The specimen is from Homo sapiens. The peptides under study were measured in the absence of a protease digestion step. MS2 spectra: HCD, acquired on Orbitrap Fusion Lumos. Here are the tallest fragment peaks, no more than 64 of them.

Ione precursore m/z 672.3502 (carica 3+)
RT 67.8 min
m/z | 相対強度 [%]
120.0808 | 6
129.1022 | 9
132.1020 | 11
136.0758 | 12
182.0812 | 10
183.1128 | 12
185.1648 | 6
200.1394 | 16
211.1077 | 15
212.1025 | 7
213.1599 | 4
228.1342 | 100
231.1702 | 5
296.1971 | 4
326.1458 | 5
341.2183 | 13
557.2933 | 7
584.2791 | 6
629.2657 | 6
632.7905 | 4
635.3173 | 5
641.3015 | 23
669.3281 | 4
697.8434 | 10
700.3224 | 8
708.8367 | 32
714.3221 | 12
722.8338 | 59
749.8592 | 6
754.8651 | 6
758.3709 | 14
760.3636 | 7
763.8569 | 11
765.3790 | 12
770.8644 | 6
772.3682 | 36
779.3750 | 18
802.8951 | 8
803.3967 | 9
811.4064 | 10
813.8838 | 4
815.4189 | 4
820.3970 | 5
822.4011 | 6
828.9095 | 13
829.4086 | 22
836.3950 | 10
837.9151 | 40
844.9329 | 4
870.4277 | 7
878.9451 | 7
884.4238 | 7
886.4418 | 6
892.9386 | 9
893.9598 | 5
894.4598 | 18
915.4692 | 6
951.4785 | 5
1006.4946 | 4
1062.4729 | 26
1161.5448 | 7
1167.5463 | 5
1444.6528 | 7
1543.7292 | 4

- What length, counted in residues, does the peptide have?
  Peptide length = 17 residues.

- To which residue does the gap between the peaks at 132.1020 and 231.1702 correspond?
  Measured gap 99.0682 versus residue mass 99.0684: a match to valine (V).

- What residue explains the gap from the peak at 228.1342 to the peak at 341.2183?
  Observed difference: 113.0841. Matching residue: leucine or isoleucine (L/I). Residue mass: 113.0841.

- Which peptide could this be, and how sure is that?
  * INLPNNNTKFVHDNYVI (0.99)

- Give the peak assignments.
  {"y1": 132.1020, "y2": 231.1702, "y6": 760.3636, "y8": 1006.4946, "y14++": 837.9151, "y15++": 894.4598, "y16++": 951.4785, "b2": 228.1342, "b3": 341.2183, "b14++": 811.4064, "b15++": 892.9386, "y2-H2O": 213.1599, "y14-H2O++": 828.9095, "y14-NH3++": 829.4086, "b2-NH3": 211.1077, "b14-NH3++": 802.8951, "b15-NH3++": 884.4238, "a2": 200.1394, "int. PN": 212.1025, "int. PNN": 326.1458, "int. PNNNTK": 669.3281, "F immonium": 120.0808, "Y immonium": 136.0758, "b14-NH3++ 13C": 803.3967}

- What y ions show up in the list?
  y1, y2, y6, y8, y14, y15 and y16.

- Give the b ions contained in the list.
  b2, b3, b14 and b15.